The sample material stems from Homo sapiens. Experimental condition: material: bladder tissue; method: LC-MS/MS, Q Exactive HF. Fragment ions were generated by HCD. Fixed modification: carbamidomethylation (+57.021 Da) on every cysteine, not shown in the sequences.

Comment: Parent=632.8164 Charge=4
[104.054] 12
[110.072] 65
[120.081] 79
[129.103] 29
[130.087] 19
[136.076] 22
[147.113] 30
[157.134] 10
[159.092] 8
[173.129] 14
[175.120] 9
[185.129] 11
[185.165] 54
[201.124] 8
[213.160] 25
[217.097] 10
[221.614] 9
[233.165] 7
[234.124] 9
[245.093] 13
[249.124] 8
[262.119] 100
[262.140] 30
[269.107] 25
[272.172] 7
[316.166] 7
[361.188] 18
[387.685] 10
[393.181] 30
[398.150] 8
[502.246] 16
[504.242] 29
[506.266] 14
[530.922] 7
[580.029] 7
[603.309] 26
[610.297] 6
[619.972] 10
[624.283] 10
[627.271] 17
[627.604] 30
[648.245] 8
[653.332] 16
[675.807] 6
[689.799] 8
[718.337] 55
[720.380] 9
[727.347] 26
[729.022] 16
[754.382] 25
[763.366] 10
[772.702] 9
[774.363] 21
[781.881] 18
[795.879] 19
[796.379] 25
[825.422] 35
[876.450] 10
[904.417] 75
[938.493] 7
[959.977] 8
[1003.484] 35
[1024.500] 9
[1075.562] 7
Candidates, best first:
  VIMHETSQYHVQHLATFIMDK: 99%
Formula: C113H174N30O32S2
Theoretical neutral mass: 2527.2352 Da
Intensity explained: 59%
Cleavages seen: 14 of 20
From protein: Epidermal growth factor receptor kinase substrate 8-like protein 2 (EPS8L2, Q9H6S3)
Residues: 44-64
Organism: Homo sapiens
Neutral mass: 2527.236 Da
Peak annotations: [(104.054, "immonium M"), (110.072, "immonium H"), (120.081, "immonium F"), (129.103, "y1-H2O"), (130.087, "y1-NH3"), (136.076, "immonium Y"), (147.113, "y1"), (157.134, "int(LA-CO)"), (185.129, "int(LA)"), (185.165, "a2"), (213.160, "b2"), (249.124, "int(TF)"), (262.140, "y2"), (269.107, "int(MH)"), (393.181, "y3"), (398.150, "int(MHE)"), (506.266, "y4"), (530.922, "b13^3"), (610.297, "b5"), (653.332, "y5"), (718.337, "b12-H2O^2"), (720.380, "y12^2"), (727.347, "b12^2"), (729.022, "y18^3"), (754.382, "y6"), (772.702, "y19^3"), (795.879, "b13^2"), (796.379, "b13^2 M+1"), (825.422, "y7"), (959.977, "y16^2"), (1003.484, "b17-NH3^2"), (1024.500, "y17^2"), (1075.562, "y9")]